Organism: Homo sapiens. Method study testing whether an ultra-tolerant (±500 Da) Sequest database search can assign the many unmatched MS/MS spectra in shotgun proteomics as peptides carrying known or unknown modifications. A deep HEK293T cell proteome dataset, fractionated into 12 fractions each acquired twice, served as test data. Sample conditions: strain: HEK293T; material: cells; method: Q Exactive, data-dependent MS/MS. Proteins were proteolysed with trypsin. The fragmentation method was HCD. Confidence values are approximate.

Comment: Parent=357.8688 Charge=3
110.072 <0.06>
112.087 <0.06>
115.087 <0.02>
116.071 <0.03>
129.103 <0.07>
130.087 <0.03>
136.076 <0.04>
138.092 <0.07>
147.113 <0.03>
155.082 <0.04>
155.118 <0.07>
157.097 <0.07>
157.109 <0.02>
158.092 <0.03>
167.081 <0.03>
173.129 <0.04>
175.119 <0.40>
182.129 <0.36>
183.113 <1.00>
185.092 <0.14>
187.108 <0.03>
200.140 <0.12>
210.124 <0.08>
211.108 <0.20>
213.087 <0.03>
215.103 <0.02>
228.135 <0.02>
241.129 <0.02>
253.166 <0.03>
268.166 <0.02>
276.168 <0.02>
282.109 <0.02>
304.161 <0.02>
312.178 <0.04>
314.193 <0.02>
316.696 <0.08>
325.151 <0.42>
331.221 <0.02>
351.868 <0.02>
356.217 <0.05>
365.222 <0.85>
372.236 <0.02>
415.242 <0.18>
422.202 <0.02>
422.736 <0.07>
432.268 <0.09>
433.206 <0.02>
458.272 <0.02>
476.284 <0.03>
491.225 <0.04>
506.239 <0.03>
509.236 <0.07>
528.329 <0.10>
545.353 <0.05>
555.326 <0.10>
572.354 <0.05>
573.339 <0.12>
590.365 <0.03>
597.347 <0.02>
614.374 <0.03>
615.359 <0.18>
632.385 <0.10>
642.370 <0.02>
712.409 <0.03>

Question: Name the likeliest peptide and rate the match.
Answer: QVDPSITRR, 99%

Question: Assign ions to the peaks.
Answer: immonium R-NH3 = 112.087; int. PS-CO = 157.097; y1-H2O = 157.109; y1-NH3 = 158.092; int. PS-H2O = 167.081; y1 = 175.119; int. PS = 185.092; int. VD-CO = 187.108; a2 = 200.140; b2-H2O = 210.124; b2-NH3 = 211.108; int. DP = 213.087; int. VD = 215.103; b2 = 228.135; y2-NH3 = 314.193; y5^2 = 316.696; b3-H2O = 325.151; y2 = 331.221; p-H2O^3 = 351.868; y6-H2O^2 = 356.217; y6^2 = 365.222; y3-NH3 = 415.242; b4-H2O = 422.202; y7^2 = 422.736; y3 = 432.268; int. SITR = 458.272; b5-H2O = 509.236; y4-NH3 = 528.329; y4 = 545.353; int. PSITR = 555.326; y5-H2O = 614.374; y5-NH3 = 615.359; y5 = 632.385; y6-NH3 = 712.409

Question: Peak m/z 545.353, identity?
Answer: The signal at m/z 545.353 corresponds to y4, namely the last 4 residues (ITRR), charge 1+.

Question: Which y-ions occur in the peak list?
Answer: y1, y2, y3, y4, y5, y6 and y7.